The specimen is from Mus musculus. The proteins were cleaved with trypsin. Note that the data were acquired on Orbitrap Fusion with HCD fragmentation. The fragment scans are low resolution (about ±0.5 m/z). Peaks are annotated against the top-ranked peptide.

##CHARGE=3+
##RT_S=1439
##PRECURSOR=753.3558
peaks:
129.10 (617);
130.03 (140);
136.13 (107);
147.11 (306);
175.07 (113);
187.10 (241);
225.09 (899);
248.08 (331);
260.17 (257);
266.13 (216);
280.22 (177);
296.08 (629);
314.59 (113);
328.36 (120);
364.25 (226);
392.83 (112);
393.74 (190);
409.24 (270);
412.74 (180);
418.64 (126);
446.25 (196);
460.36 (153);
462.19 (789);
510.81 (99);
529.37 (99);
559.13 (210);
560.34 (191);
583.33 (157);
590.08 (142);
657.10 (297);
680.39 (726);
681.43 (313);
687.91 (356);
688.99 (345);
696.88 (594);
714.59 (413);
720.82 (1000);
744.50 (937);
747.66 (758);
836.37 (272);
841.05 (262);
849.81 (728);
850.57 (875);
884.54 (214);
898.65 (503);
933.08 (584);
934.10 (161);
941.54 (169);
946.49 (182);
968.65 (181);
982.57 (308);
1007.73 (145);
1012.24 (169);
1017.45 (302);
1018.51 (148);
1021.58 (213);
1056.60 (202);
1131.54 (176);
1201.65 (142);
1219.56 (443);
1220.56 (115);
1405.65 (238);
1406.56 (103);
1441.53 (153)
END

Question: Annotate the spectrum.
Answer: 147.11 is y1 | 260.17 is y2 | 446.25 is y4 | 583.33 is y5 | 680.39 is y6 | 409.24 is y7^2+ | 946.49 is y8 | 1219.56 is y11 | 1405.65 is y13 | 849.81 is y16^2+ | 1017.45 is y19^2+ | 225.09 is b2 | 296.08 is b3 | 1441.53 is b14 | 1056.60 is b20^2+ | 129.10 is y1-18 | 841.05 is y16-18^2+ | 884.54 is y17-98^2+ | 968.65 is y19-98^2+ | 1012.24 is y20-98^2+ | 462.19 is b5-98 | 280.22 is b6-98^2+ | 1007.73 is b20-98^2+ | 657.10 is b13^2+ or b6 | 933.08 is y18-98^2+ or y17^2+ | 941.54 is b18-18^2+ or b10-98 | 720.82 is prec-98^3+ | 747.66 is prec-18^3+ | 681.43 is y6 M+1 | 1220.56 is y11 M+1 | 1406.56 is y13 M+1

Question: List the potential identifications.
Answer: HSAPS[Phospho]PPVSVGSEEHPHSVLK [0.95]

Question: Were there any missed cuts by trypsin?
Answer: None.

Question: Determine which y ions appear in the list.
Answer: y1, y2, y4, y5, y6, y7, y8, y11, y13, y16 and y19.

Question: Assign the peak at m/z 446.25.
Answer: The ion at m/z 446.25 is y4, corresponding to the last 4 residues (SVLK), charge 1+.

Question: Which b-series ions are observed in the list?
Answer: b2, b3, b14 and b20.